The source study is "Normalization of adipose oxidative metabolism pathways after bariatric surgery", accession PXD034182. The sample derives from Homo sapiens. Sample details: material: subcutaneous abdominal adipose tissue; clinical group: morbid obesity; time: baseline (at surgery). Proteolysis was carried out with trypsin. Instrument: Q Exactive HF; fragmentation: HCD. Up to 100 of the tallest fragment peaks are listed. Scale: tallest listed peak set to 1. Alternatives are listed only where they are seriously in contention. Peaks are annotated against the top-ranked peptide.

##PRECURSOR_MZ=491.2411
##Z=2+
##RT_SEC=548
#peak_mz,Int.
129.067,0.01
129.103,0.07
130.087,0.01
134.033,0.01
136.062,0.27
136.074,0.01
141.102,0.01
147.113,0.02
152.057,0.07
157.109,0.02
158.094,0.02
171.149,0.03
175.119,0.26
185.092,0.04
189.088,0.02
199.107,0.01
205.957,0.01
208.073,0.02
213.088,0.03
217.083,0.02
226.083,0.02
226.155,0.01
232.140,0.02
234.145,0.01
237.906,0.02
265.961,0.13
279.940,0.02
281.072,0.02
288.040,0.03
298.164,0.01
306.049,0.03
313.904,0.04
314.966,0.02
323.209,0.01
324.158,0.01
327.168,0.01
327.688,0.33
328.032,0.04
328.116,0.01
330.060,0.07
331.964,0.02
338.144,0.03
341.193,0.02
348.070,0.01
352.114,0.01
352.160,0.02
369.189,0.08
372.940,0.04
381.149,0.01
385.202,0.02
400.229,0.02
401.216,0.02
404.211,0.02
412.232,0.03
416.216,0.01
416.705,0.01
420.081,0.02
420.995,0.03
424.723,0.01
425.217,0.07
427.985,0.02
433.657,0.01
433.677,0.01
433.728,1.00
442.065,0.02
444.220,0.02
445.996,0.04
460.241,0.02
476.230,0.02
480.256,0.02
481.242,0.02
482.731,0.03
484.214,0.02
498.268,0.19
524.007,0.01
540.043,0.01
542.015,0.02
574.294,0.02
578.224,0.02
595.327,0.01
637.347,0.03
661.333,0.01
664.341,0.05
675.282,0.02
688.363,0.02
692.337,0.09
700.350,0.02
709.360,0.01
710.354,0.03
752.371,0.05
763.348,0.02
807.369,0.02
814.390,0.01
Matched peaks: 157.109: y1-H2O, 158.094: y1-NH3, 175.119: y1, 185.092: a2, 213.088: b2, 324.158: internal-PPE, 327.688: y5(2+), 328.116: b3, 369.189: internal-PDR, 385.202: y6(2+), 401.216: y3, 424.723: y7-H2O(2+), 425.217: y7-NH3(2+), 433.728: y7(2+), 480.256: y4-H2O, 481.242: y4-NH3, 482.731: parent-NH3(2+), 484.214: b4, 498.268: y4, 637.347: y5-NH3, 692.337: internal-PDRPPE, 752.371: y6-NH3, 807.369: b7
Interpretation: DPDRPPER (prob. 0.98)
Chemical formula: C40H64N14O15
Theoretical neutral mass: 980.4676 Da
Precursor mass error: +0.1 ppm
Matched intensity: 56%
Protein match: BTB/POZ domain-containing protein KCTD12 (KCTD12, Q96CX2)
Position in protein: 258-265